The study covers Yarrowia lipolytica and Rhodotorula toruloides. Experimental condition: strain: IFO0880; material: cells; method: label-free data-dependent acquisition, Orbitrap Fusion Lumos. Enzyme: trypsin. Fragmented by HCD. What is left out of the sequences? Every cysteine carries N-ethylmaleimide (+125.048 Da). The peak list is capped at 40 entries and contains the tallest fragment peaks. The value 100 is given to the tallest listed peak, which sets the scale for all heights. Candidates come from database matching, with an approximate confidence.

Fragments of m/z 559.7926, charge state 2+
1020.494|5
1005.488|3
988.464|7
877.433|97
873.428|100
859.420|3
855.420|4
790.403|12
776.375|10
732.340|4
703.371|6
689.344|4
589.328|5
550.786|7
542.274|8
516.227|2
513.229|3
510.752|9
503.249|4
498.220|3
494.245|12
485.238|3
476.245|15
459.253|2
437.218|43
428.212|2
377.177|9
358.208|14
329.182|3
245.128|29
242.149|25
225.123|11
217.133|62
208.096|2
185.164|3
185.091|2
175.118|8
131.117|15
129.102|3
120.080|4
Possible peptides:
1) LQSSNIVSDR | secure
Theoretical neutral mass: 1117.5728 Da
Mass error: -1.9 ppm
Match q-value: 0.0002
Residues whose order the peaks leave open: S8-D9
Annotation: 175.118 (y1 +R); 377.177 (y3 +SD); 476.245 (y4 +V); 589.328 (y5 +I); 703.371 (y6 +N); 790.403 (y7 +S); 877.433 (y8 +S); 1005.488 (y9 +Q); 503.249 (y9++); 242.149 (b2 +LQ); 329.182 (b3 +S); 859.420 (y8-H2O); 988.464 (y9-NH3); 494.245 (y9-H2O++); 225.123 (b2-NH3); 513.229 (b5-NH3); 550.786 (prec-H2O++)